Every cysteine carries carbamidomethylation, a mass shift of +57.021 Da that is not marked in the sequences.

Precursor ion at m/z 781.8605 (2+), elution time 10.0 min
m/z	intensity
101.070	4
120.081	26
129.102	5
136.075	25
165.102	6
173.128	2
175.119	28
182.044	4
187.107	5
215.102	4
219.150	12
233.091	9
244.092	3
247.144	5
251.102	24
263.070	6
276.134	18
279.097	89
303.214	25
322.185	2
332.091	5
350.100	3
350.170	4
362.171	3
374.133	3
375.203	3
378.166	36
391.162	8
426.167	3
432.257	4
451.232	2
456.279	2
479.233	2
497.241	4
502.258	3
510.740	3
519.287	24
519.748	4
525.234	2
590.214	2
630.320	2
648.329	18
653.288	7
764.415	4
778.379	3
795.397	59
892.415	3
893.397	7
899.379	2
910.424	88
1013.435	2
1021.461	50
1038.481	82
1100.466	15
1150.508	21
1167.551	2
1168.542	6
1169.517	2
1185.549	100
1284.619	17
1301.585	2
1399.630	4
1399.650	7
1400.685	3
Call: YDVFQDFESEKR (confidence 99%)
Elemental formula: C70H99N17O24; Monoisotopic mass: 1561.7049 Da; Error: +1.0 ppm; Cleavages seen: 11 of 11; Neutral mass: 1561.706 Da
Peak labels:
175.119: y1
303.214: y2
432.257: y3
519.287: y4
648.329: y5
795.397: y6
910.424: y7
1038.481: y8
519.748: y8²⁺
1185.549: y9
1284.619: y10
1399.650: y11
279.097: b2
378.166: b3
525.234: b4
653.288: b5
502.258: y4-NH3
630.320: y5-H2O
892.415: y7-H2O
893.397: y7-NH3
1021.461: y8-NH3
510.740: y8-H2O²⁺
251.102: a2
350.170: a3
497.241: a4
187.107: internal DV-CO
215.102: internal DV
219.150: internal VF-CO
244.092: internal QD
247.144: internal VF
276.134: internal FQ
362.171: internal DVF
375.203: internal VFQ
391.162: internal FQD
101.070: immonium Q
120.081: immonium F
136.075: immonium Y
Apparently also in the isolation window: DM[Oxidation]SISNTTMDEFR (2+, m/z 781.83): b2 263.070, y2 322.185, b3 350.100, y3 451.232, y8 1013.435, y9 1100.466

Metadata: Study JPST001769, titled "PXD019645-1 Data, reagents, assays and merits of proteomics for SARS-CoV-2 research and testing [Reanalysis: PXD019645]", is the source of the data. Enzyme used for proteolysis: trypsin. The instrument used was Orbitrap Fusion Lumos.